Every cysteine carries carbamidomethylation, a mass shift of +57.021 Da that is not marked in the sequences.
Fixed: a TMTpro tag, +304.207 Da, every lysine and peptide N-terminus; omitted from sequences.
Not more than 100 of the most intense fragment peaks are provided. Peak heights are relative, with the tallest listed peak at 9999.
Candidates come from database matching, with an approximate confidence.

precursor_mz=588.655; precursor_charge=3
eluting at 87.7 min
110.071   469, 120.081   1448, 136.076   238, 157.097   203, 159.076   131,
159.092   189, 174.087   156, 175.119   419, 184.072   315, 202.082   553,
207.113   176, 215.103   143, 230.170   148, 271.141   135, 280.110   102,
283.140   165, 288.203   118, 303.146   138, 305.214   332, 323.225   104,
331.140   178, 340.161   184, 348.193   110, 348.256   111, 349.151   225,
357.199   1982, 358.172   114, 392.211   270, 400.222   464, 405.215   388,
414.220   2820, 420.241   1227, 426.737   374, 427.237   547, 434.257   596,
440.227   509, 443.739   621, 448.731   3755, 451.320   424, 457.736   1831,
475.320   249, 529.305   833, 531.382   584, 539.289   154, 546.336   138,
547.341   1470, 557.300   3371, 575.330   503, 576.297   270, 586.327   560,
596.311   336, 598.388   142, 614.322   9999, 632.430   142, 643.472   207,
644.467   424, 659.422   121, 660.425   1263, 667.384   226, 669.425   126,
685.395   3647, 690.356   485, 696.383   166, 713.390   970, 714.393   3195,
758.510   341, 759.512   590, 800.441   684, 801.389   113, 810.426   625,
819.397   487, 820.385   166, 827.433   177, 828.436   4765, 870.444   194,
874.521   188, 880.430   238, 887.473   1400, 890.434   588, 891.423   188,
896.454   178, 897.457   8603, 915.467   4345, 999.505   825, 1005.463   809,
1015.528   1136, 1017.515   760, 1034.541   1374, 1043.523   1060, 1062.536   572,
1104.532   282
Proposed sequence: ELIVDAEDTWIR (high, 90%)
Matched intensity: 10%; Cleavages seen: 10 of 11; Order not shown by the fragments: T9-W10
Peak identities: [(159.092, "imm(W)"), (175.119, "y1"), (288.203, "y2"), (305.214, "intact tag"), (434.257, "b1"), (547.341, "b2"), (575.330, "y4"), (632.430, "a3"), (660.425, "b3"), (690.356, "y5"), (801.389, "y6-18"), (819.397, "y6"), (874.521, "b5"), (890.434, "y7"), (1005.463, "y8"), (1104.532, "y9")]

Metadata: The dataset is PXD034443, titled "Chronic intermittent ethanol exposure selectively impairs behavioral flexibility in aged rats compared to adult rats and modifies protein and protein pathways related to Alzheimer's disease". The sample material stems from Rattus norvegicus. Recorded for this sample: material: hippocampus; time: young adult (8 weeks old at start); tmt mix: ethanol gavage and water gavage rats; fraction: 18. Proteins were proteolysed with trypsin. The instrument in this experiment was Q Exactive HF.